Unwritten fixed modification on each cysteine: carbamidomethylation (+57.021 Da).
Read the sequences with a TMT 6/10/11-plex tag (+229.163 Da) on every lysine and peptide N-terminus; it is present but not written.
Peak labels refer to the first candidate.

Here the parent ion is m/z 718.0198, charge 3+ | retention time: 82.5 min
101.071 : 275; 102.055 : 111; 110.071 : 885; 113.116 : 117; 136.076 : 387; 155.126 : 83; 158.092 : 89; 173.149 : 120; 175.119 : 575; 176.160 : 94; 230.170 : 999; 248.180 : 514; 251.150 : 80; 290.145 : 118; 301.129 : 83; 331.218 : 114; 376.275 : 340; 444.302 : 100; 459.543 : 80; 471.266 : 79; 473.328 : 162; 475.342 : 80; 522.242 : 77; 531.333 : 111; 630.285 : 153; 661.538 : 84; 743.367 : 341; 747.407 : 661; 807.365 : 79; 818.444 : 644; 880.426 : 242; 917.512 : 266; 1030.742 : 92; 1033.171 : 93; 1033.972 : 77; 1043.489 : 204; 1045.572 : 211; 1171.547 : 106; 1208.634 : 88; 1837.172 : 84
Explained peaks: 230.170 (whole tag), 110.071 (imm. H), 747.407 (b5), 818.444 (b6), 175.119 (y1), 136.076 (imm. Y), 743.367 (y6-CH4SO), 101.071 (imm. Q), 917.512 (b7), 880.426 (y7-CH4SO), 1045.572 (b8), 1043.489 (y8-CH4SO), 630.285 (y5-CH4SO), 290.145 (y2), 331.218 (b1), 102.055 (imm. E), 531.333 (b3), 1171.547 (y9-CH4SO), 444.302 (b2), 158.092 (y1-NH3), 1208.634 (b9), 301.129 (int YH), 251.150 (int HL), 807.365 (y6)
Rank 1: TLSTDAVQYHLQM(ox)EDR
Match probability: 0.99
Formula: C88[13C]4H147N24[15N]O32S | Theoretical neutral mass: 2151.0469 Da | Mass error: -4.3 ppm | Matched intensity: 76% | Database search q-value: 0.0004 | Protein: Fibronectin type-III domain-containing protein 3A (Fndc3a, Q8BX90) | Protein positions: 978-993 | Protein's organism: Mus musculus

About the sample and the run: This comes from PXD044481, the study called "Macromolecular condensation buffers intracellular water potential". The origin of the sample is Mus musculus. Experimental condition: material: primary lung fibroblasts; tmt channels: control, hypoosmotic, hyperosmotic, low temperature, high temperature (duplicates) mixed in one run. Proteolytic enzyme: trypsin. Spectra were recorded on Q Exactive using HCD fragmentation.